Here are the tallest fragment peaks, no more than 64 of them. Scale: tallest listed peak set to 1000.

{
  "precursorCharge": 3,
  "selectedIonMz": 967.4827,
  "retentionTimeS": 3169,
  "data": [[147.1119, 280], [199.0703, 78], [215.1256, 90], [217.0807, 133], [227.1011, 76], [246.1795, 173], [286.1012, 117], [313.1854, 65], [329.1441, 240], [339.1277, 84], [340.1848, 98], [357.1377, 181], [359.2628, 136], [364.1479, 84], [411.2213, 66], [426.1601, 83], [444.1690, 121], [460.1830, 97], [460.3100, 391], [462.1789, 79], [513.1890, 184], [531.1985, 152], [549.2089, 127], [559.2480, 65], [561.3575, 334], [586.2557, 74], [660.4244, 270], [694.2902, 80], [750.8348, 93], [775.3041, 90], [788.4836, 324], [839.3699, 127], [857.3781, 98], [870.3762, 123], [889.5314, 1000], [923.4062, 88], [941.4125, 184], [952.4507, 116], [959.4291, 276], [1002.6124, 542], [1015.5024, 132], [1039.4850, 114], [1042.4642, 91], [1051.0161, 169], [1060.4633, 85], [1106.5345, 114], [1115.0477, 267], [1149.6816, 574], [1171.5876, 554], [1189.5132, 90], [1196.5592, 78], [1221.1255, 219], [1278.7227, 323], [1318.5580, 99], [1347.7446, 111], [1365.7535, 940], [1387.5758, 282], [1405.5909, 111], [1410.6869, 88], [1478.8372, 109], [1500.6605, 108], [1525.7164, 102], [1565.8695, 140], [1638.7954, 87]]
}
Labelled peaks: 329.14 = b3 | 460.18 = b4 | 559.25 = b5 | 1015.50 = y17 2+ | 1051.02 = y18 2+ | 1106.53 = y19-NH3 2+ | 1115.05 = y19 2+ | 1171.59 = y20 2+ | 1196.56 = y10 | 1221.13 = y21 2+ | 1410.69 = y12 | 1525.72 = y13 | 1638.80 = y14
First choice: VDNMVIQAIFMLDTLDKDINSFAMR
Probability correct: 0.90
Mods: none
Elemental formula: C127H206N32O39S3
Theoretical neutral mass: 2899.4282 Da
Mass error: -0.7 ppm
Matched intensity: 18%
Bond coverage: 10 of 24
Measured neutral mass: 2899.426 Da

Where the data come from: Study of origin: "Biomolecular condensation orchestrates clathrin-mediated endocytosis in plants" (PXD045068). Organism: Arabidopsis thaliana. Experimental condition: strain: PSB-D; material: cell suspension culture. The digestion used trypsin. Spectrometer: Q Exactive.